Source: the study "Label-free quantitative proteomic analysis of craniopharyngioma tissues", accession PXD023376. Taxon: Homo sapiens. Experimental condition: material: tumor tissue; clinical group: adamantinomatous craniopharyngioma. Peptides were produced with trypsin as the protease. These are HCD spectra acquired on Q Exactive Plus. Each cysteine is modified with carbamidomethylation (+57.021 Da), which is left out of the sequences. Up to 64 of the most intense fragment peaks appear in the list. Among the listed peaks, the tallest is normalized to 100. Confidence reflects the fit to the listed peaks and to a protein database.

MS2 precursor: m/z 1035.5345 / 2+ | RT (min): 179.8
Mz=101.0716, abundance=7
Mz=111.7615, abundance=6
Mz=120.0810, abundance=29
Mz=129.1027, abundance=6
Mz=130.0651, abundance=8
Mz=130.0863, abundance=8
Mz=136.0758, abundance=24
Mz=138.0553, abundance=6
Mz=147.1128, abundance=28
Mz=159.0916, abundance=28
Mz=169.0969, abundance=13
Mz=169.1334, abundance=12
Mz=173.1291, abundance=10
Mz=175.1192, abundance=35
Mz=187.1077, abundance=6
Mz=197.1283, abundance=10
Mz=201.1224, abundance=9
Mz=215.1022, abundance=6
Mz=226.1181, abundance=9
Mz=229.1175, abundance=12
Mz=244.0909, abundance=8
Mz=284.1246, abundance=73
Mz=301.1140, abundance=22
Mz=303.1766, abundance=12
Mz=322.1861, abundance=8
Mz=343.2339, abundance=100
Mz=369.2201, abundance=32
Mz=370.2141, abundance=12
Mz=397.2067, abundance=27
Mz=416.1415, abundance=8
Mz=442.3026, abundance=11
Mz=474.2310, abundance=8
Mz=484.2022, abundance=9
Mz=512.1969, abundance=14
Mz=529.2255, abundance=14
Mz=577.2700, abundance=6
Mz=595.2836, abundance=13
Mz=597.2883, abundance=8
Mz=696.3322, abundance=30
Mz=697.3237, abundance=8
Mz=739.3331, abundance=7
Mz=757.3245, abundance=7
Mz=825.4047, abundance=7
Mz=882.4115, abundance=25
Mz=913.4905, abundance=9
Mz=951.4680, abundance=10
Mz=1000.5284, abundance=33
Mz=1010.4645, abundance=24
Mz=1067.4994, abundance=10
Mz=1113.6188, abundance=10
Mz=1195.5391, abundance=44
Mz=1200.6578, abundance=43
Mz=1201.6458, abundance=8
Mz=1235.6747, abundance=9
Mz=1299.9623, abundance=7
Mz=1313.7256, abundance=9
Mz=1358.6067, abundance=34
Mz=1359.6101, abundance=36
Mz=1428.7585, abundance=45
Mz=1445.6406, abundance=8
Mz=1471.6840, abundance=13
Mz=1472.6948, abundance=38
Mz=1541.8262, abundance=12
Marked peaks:
mz,ion
147.11,y1 +K
343.23,y3 +PV
442.30,y4 +V
913.49,y8
1000.53,y9 +S
1113.62,y10 +L
1200.66,y11 +S
1313.73,y12 +L
1428.76,y13 +D
1541.83,y14 +L
229.12,b2 +LD
529.23,b5 +GNE
757.32,b7 +LD
129.10,y1-H2O
130.09,y1-NH3
512.20,b5-NH3
739.33,b7-H2O
201.12,a2
301.11,GNE internal
416.14,DGNE internal
Ranked matches:
1) LDGNELDLSLSDLNEVPVK	firm, 99%
Molecular formula: C89H148N22O34 | Precursor mass error: +0.8 ppm | Intensity explained: 36% | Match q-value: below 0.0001 | From protein: Leucine-rich repeat-containing protein 59 (LRRC59, Q96AG4) | Location: 15-33 | Protein's organism: Homo sapiens | Neutral mass: 2069.054 Da | Stretches of unproven order: L1-D2, G3-E5, D12-E15, P17-V18